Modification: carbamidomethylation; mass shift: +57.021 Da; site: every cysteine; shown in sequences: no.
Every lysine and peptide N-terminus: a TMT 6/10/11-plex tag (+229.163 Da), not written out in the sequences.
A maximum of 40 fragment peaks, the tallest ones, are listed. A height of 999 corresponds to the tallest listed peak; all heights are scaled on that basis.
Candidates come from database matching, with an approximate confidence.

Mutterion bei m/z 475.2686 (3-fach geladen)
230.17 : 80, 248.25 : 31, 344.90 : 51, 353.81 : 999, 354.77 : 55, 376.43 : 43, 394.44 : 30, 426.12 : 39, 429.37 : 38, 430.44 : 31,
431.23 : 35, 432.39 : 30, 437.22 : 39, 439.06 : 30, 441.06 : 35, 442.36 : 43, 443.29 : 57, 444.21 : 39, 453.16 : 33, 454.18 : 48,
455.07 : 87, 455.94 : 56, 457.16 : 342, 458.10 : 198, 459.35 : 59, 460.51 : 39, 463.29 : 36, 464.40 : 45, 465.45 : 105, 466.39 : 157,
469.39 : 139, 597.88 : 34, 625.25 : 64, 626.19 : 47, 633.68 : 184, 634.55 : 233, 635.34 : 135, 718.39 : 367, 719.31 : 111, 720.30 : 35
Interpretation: AQSSDSSKR
Confidence: fairly confident
Mods: only the fixed ones
Precursor mass error: +0.5 ppm
Explained intensity: 41%
Bonds covered: 3 of 8
From protein: Vacuolar protein sorting-associated protein 51 homolog (VPS51, Q9UID3)
Observed mass: 1422.784 Da
Residues whose order the peaks leave open: A1-Q2, S4-D5, S6-R9
Annotated peaks: 353.81 (y4^2); 718.39 (b5); 469.39 (parent-18^3); 719.31 (b5 iso1); 455.07 (y6^2); 429.37 (b2)

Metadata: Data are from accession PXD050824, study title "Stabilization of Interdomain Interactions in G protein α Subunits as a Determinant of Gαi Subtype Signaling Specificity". The biological material was derived from Homo sapiens. The digesting enzyme was trypsin. Fragmentation was carried out by CID, with Orbitrap Fusion as the instrument. Fragments were measured at unit resolution, so match them within 0.5 m/z.